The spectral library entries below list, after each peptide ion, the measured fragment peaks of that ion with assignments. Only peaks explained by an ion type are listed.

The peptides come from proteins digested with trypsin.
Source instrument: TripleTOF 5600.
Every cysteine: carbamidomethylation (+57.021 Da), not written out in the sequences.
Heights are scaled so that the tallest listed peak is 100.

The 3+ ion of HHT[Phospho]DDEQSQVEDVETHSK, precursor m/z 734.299
2200.89, int 100 <prec>
1257.46, int 2 <b10>
1240.59, int 2 <y11-H2O>
1171.58, int 4 <y10>
1158.39, int 9 <b9>
1154.55, int 3 <y10-NH3>
1153.57, int 1 <y10-H2O>
1141.36, int 3 <b9-NH3>
1140.38, int 7 <b9-H2O>
1043.49, int 19 <y9>
1030.32, int 4 <b8>
1025.49, int 3 <y9-H2O>
1012.31, int 5 <b8-H2O>
944.43, int 28 <y8>
943.29, int 8 <b7>
932.35, int 2 <b8-H3PO4>
926.42, int 6 <y8-H2O>
845.32, int 5 <b7-H3PO4>
815.39, int 14 <y7>
815.24, int 13 <b6>
797.38, int 2 <y7-H2O>
728.63, int 3 <prec-NH3+++>
717.26, int 5 <b6-H3PO4>
701.64, int 5 <prec-H3PO4+++>
700.37, int 8 <y6>
686.19, int 11 <b5>
601.30, int 9 <y5>
588.21, int 5 <b5-H3PO4>
571.19, int 3 <b9-NH3++>
472.25, int 9 <y4>
472.15, int 7 <b7++>
454.24, int 3 <y4-H2O>
408.12, int 3 <b6++>
371.21, int 7 <y3>
353.19, int 3 <y3-H2O>
275.12, int 13 <b2>
234.14, int 4 <y2>
229.12, int 2 <VE internal>
110.07, int 4 <H immonium>
Estimated probability: 99%

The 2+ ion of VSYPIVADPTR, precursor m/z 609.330
1031.56, int 23 <y9>
868.49, int 43 <y8>
771.43, int 23 <y7>
659.38, int 12 <b6>
658.35, int 67 <y6>
559.29, int 20 <y5>
488.26, int 9 <y4>
373.22, int 100 <y3>
356.20, int 17 <y3-NH3>
355.21, int 14 <y3-H2O>
175.12, int 14 <y1>
136.07, int 43 <Y immonium>
Estimated probability: 99%

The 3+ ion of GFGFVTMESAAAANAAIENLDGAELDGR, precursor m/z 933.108
1965.95, int 9 <b20>
1610.75, int 2 <y16-H2O>
1496.69, int 19 <b16>
1479.68, int 6 <b16-NH3>
1426.69, int 4 <y14-NH3>
1407.61, int 4 <b15-H2O>
1372.66, int 11 <y13>
1222.54, int 8 <b13-H2O>
1188.57, int 31 <y11>
1170.52, int 9 <y11-H2O>
1169.54, int 11 <b12>
1098.47, int 11 <b11>
1059.50, int 22 <y10>
945.46, int 9 <y9>
869.39, int 19 <b8>
832.38, int 100 <y8>
717.35, int 38 <y7>
713.83, int 9 <y14-NH3++>
609.31, int 6 <b6>
589.30, int 20 <y5>
508.26, int 6 <b5>
480.26, int 13 <a5>
347.16, int 13 <y3>
262.12, int 9 <b3>
257.13, int 6 <AAN internal>
232.14, int 11 <y2>
Estimated probability: 99%

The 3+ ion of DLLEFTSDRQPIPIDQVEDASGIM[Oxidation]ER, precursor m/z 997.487
2990.46, int 100 <prec>
2373.15, int 3 <y21>
1913.93, int 3 <y17>
1625.86, int 3 <b14>
1575.73, int 44 <y14>
1557.72, int 2 <y14-H2O>
1512.76, int 3 <b13>
1511.73, int 6 <y14-CH4SO>
1415.71, int 76 <b12>
1365.58, int 9 <y12>
1270.62, int 4 <b23++>
1205.59, int 17 <b10>
1205.56, int 3 <b22-NH3++>
1187.57, int 3 <b10-H2O>
1185.58, int 5 <b21++>
1142.06, int 4 <b20++>
1136.53, int 3 <y20++>
1122.52, int 11 <y10>
1077.52, int 8 <b9>
1035.54, int 3 <y18++>
1023.44, int 26 <y9>
984.49, int 5 <b17++>
894.41, int 16 <y8>
893.45, int 7 <y16++>
830.41, int 3 <y8-CH4SO>
779.37, int 16 <y7>
719.36, int 3 <b6>
715.37, int 3 <y7-CH4SO>
708.34, int 21 <y6>
651.82, int 3 <b11++>
621.30, int 12 <y5>
618.32, int 5 <b5>
471.25, int 6 <b4>
454.23, int 12 <PIDQ internal>
451.20, int 7 <y3>
342.20, int 2 <b3>
326.17, int 4 <PID internal>
229.12, int 10 <b2>
201.12, int 3 <a2>
Estimated probability: 99%

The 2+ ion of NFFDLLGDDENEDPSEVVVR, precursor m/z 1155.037
2309.05, int 100 <prec>
1900.87, int 2 <y17>
1785.82, int 2 <y16>
1672.79, int 3 <y15>
1559.68, int 13 <y14>
1502.65, int 3 <y13>
1409.58, int 3 <b12>
1391.55, int 1 <b12-H2O>
1387.62, int 3 <y12>
1272.61, int 4 <y11>
1166.50, int 2 <b10>
1146.53, int 2 <prec-NH3++>
1029.53, int 4 <y9>
900.49, int 4 <y8>
785.45, int 13 <y7>
750.38, int 5 <b6>
733.36, int 3 <b6-NH3>
722.38, int 3 <a6>
637.29, int 7 <b5>
620.26, int 2 <b5-NH3>
609.31, int 3 <a5>
524.21, int 3 <b4>
472.32, int 4 <y4>
373.25, int 4 <y3>
274.19, int 3 <y2>
120.08, int 2 <F immonium>
Estimated probability: 99%